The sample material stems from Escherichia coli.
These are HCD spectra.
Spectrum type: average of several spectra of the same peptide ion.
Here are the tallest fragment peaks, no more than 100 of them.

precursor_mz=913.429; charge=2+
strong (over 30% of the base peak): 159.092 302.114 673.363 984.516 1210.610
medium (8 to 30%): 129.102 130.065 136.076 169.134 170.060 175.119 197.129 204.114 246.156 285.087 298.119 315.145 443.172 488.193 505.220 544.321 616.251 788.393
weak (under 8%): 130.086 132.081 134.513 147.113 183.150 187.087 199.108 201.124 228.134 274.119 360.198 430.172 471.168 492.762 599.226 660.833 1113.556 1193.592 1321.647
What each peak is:
ion	m/z
W immonium	159.09
PV-CO internal	169.13
y1	175.12
PV internal	197.13
LN internal	228.13
y2	246.16
a2	274.12
b2	302.11
WQ internal	315.15
y3	360.20
DWQ internal	430.17
b3	488.19
y9++	492.76
y5	544.32
b4-NH3	599.23
b4	616.25
y12-H2O++	660.83
y6	673.36
y7	788.39
y9	984.52
y10	1113.56
y11-NH3	1193.59
y11	1210.61
y12-NH3	1321.65
Best match: WDWQPEPVN(deam)EALNAR (99%)
Backbone bonds with an ion: 11 of 14 | Protein: Polyribonucleotide nucleotidyltransferase (pnp, P05055) | Location: 231-245 | Taxon: Escherichia coli | Residues the ladder does not order: W1-D2, P7-V8, A11-L12